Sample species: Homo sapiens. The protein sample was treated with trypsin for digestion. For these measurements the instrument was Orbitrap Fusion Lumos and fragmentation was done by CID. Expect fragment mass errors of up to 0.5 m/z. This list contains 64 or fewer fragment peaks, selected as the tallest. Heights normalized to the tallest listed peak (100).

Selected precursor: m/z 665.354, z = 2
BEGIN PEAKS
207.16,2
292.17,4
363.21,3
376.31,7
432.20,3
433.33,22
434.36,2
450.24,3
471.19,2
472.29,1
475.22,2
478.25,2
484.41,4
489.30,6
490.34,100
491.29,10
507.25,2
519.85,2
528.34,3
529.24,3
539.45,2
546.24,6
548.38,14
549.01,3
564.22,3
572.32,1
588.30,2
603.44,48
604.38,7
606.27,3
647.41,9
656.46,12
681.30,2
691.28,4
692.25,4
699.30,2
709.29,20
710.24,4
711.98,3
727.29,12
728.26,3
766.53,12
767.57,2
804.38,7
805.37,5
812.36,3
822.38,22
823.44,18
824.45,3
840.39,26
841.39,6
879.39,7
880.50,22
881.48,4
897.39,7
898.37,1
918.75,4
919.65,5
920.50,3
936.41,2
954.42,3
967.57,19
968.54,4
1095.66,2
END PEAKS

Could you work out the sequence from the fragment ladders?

With m/z 665.354 and charge 2+, the precursor has a neutral mass of 1328.693 Da.

y-ion series, C-terminus onward, starting at 19.018 (water plus a proton):
y1 376.31: +357.29 = K(+229.16)
y2 433.33: +57.02 = G
y3 490.34: +57.01 = G
y4 603.44: +113.10 = L/I
y5 766.53: +163.09 = Y
y 880.50: +113.97 = possibly N, or G + G
y 967.57: +87.07 = S
y 1095.66: +128.09 = a gap that may be Q, or A + G (this step gives no order)
Last y -> MH+ (whole peptide): 234.04 = a gap that may be A + Y, or F + S, or H + P, or M(+15.99) + S (this step gives no order)

The b ladder begins at 1.007 (a proton) and is read from the N-terminus:
b 292.17: +291.16 = a gap that may be C(+57.02) + M, or Q + Y (this step gives no order)
b 363.21: +71.04 = A
b 450.24: +87.03 = S
b 507.25: +57.01 = G
b 564.22: +56.97 = G
b 727.29: +163.07 = Y
b 840.39: +113.10 = L/I
b 897.39: +57.00 = G
b 954.42: +57.03 = G
From the end of the b ladder to the whole peptide (MH+, less water): 357.27 = K(+229.16)

Joining the ladders at b 292.17 and y 1095.66: 57.12 = G

These steps get as far as <234.04>GASGGYLGGK[+229.1629], leaving the gaps open. Read L as L or I.

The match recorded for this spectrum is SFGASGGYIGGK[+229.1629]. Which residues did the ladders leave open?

234.04 = SF (calculated 234.100)
The whole peptide comes to 1328.693 Da, against 1328.693 measured.

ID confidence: near certain, 99%
Annotated peaks: 207.16 is a2 | 292.17 is b3 | 363.21 is b4 | 376.31 is y1 | 432.20 is b5-H2O | 433.33 is y2 | 434.36 is y2 isotope | 450.24 is b5 | 484.41 is y8(2+) | 489.30 is b6-H2O | 490.34 is y3 | 491.29 is y3 isotope | 507.25 is b6 | 519.85 is y9(2+) | 546.24 is b7-H2O | 548.38 is y10(2+) | 564.22 is b7 | 603.44 is y4 | 604.38 is y4 isotope | 656.46 is prec-H2O(2+) | 709.29 is b8-H2O | 710.24 is b8-H2O isotope | 727.29 is b8 | 728.26 is b8 isotope | 766.53 is y5 | 767.57 is y5 isotope | 822.38 is b9-H2O | 840.39 is b9 | 841.39 is b9 isotope | 879.39 is b10-H2O | 880.50 is y7 | 881.48 is y7 isotope | 897.39 is b10 | 898.37 is b10 isotope | 936.41 is b11-H2O | 954.42 is b11 | 967.57 is y8 | 968.54 is y8 isotope | 1095.66 is y10